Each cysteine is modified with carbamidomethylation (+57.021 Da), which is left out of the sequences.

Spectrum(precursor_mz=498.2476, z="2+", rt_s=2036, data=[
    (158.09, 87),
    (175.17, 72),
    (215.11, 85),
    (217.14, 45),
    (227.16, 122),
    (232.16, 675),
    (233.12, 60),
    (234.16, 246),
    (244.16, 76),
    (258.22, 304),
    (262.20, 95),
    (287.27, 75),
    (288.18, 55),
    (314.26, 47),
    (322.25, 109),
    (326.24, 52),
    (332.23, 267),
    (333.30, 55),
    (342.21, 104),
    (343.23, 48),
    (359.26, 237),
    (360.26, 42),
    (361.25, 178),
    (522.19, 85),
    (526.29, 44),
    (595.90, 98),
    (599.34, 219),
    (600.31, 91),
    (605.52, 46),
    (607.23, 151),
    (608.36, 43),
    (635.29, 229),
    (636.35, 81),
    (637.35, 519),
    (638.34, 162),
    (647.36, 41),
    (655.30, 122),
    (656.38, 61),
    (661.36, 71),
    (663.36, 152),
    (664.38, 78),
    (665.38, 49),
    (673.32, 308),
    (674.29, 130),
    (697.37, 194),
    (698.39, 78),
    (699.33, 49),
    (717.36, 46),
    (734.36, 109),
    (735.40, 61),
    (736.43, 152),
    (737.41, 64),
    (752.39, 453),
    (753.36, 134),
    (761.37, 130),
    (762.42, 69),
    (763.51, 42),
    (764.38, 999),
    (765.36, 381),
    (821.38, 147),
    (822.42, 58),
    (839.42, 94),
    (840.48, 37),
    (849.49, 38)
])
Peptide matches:
  SRDYIEGR, very high
Mods: none; Elemental formula: C41H66N14O15; Calculated monoisotopic mass: 994.4832 Da; Error: -2.6 ppm; Measured neutral mass: 994.481 Da
What each peak is:
* 764.38 = b6
* 232.16 = y2
* 637.35 = y5
* 752.39 = y6
* 765.36 = b6 M+1
* 359.26 = b3
* 635.29 = b5
* 361.25 = y3
* 638.34 = y5 M+1
* 736.43 = a6
* 821.38 = b7
* 753.36 = y6 M+1
* 227.16 = b2-17
* 734.36 = y6-18
* 342.21 = b3-17
* 158.09 = y1-17
* 522.19 = b4
* 215.11 = y2-17
* 636.35 = b5 M+1
* 244.16 = b2
* 175.17 = y1
* 822.42 = b7 M+1
* 360.26 = b3 M+1

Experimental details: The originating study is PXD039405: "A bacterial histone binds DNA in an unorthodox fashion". Experimental condition: organism: Bdellovibrio bacteriovorus; material: cells; extract: sucrose gradient top fraction (soluble cytosolic proteins); method: LTQ Orbitrap Velos, CID, 120 min stepped gradient. The protease used was trypsin. Fragmentation method: CID. Fragment m/z values are accurate only to about 0.5.